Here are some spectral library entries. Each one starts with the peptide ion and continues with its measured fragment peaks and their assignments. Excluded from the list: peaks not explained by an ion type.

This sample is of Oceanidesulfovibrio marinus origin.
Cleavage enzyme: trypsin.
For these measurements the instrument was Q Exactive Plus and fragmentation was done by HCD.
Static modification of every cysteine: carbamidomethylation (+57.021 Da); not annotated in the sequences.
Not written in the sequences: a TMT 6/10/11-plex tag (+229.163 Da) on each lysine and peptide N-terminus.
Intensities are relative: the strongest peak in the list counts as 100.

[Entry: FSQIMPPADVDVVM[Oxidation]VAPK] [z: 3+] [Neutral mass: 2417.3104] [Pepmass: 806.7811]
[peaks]
104.053 <3.6> "imm M", 120.081 <9.8> "imm F", 215.102 <3.1> "int DV", 219.116 <4.5> "int VM[Oxidation]-28", 230.170 <13.6> "cleaved tag", 247.111 <12.8> "int VM[Oxidation]", 266.150 <7.9> "int PPA", 314.170 <3.4> "int VDV", 318.148 <7.0> "int M[Oxidation]VA", 346.179 <10.1> "int VVM[Oxidation]"
376.275 <28.6> "y1", 381.176 <19.6> "int PPAD", 417.216 <3.0> "int VM[Oxidation]VA", 473.328 <100.0> "y2", 480.244 <6.0> "int PPADV", 526.356 <3.3> "y3-18", 544.365 <46.6> "y3", 592.329 <6.1> "b3", 595.272 <54.4> "int PPADVD", 643.434 <17.2> "y4"
705.413 <21.5> "b4", 726.471 <9.1> "y5-64", 790.470 <12.7> "y5", 825.536 <3.6> "y6-64", 836.453 <93.5> "b5", 889.539 <6.2> "y6", 1101.603 <3.7> "b8", 1216.621 <4.7> "b9", 1430.721 <8.1> "b11"
Est. probability: 99%

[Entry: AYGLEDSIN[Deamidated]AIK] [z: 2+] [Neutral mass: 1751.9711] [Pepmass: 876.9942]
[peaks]
230.170 <72.6> "cleaved tag", 273.212 <7.7> "a1", 301.207 <23.1> "b1", 376.275 <60.8> "y1", 464.270 <13.0> "b2", 489.359 <28.4> "y2", 521.291 <7.5> "b3", 560.396 <100.0> "y3", 634.377 <8.3> "b4", 675.423 <27.8> "y4"
763.416 <8.1> "b5", 867.991 <9.7> "precursor-18^2", 868.474 <11.8> "precursor-17^2", 965.477 <10.0> "b7", 990.567 <4.6> "y7", 1078.560 <8.4> "b8", 1119.617 <3.5> "y8", 1193.587 <38.7> "b9", 1377.712 <3.6> "b11", 1452.772 <3.2> "y11"
Est. probability: 99%

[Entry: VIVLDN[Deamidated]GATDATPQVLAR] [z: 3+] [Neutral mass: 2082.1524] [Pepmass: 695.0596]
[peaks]
145.061 <12.4> "int N[Deamidated]G-28", 145.097 <5.2> "int AT-28", 173.056 <6.4> "int N[Deamidated]G", 173.092 <9.0> "int AT", 175.119 <21.8> "y1", 217.082 <14.1> "int TD", 226.118 <14.5> "int PQ", 229.118 <7.1> "int LD", 230.170 <42.6> "cleaved tag", 244.092 <5.2> "int N[Deamidated]GA"
246.156 <9.4> "y2", 270.108 <6.8> "int ATD-18", 288.082 <11.0> "int DN[Deamidated]G", 288.119 <13.4> "int ATD", 301.243 <9.9> "a1", 325.186 <8.4> "int PQV", 329.238 <25.7> "b1", 342.213 <30.6> "y6^2", 359.239 <11.8> "y3", 392.736 <5.3> "y7^2"
401.165 <6.5> "int LDN[Deamidated]G", 442.322 <35.4> "b2", 458.308 <10.1> "y4", 541.390 <67.1> "b3", 586.367 <8.0> "y5", 654.475 <43.5> "b4", 683.420 <100.0> "y6", 769.502 <56.8> "b5", 784.468 <29.0> "y7", 855.504 <24.9> "y8"
884.528 <11.2> "b6", 941.548 <21.0> "b7", 952.516 <5.4> "y9-18", 970.530 <26.9> "y9", 1012.588 <17.1> "b8", 1071.581 <15.8> "y10"
Est. probability: 99%